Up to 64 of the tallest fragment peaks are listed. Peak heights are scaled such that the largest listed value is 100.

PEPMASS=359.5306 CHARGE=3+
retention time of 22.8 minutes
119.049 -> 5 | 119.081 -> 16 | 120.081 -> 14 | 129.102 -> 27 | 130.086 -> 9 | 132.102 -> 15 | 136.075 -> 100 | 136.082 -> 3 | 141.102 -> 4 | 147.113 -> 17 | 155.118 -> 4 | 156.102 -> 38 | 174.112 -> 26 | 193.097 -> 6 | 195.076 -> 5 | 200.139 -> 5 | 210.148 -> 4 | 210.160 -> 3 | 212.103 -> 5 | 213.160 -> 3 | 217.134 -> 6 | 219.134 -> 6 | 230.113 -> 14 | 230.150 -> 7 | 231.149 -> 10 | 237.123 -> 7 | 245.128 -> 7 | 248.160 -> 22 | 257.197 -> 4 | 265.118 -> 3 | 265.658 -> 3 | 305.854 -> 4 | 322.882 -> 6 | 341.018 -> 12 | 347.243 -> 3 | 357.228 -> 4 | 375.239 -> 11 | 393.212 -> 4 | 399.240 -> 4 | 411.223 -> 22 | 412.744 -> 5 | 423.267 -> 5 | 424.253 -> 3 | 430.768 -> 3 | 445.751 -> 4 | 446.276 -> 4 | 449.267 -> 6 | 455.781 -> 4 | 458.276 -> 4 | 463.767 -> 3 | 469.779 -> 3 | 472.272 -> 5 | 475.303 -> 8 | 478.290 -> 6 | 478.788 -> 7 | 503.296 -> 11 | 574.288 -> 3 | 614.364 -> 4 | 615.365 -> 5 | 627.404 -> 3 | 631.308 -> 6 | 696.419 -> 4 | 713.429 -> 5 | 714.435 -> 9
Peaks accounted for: 147.11 (y(1) +K), 248.16 (y(2) +T), 411.22 (y(3) +Y), 574.29 (y(4) +Y), 631.31 (y(5) +G), 375.24 (b(3) +KVF), 446.28 (b(4) +A), 503.30 (b(5) +G), 129.10 (y(1)-H2O), 130.09 (y(1)-NH3), 230.15 (y(2)-H2O), 393.21 (y(3)-H2O), 210.16 (b(2)-H2O), 357.23 (b(3)-H2O), 347.24 (a(3)), 475.30 (a(5)), 237.12 (int. YT-CO), 265.12 (int. YT), 120.08 (Imm-F), 136.08 (Imm-Y)
Putative peptide: KVFAGYYTK
Estimated probability: 0.99
Could also be: none found
Mods: none | Formula: C53H77N11O13 | Explained intensity: 49% | Bond coverage: 6 of 8 | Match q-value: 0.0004 | Source protein: Procollagen-lysine,2-oxoglutarate 5-dioxygenase 2 (PLOD2, O00469) | Position in protein: 636-644 | Protein's organism: Homo sapiens | Neutral mass: 1075.570 Da | Stretches of unproven order: K1-F3

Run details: Sampled organism(s): Homo sapiens. The study tests how the acetonitrile concentration used to elute MHC class I ligands from C18 cartridges changes which ligands are recovered, including modified peptides and allele-specific ligands. Immunoprecipitated MHC eluates from one cell line lysate were split and eluted with 5%, 20%, 35%, 50% acetonitrile or a sequential mix. The data also support a new MHC class I ligand prediction algorithm. Sample details: strain: LP-1; material: cell line MHC class I immunopeptides; extract: 50% acetonitrile C18 elution. Take into account that no protease digestion was applied to these peptides. MS2 spectra: HCD, acquired on Q Exactive.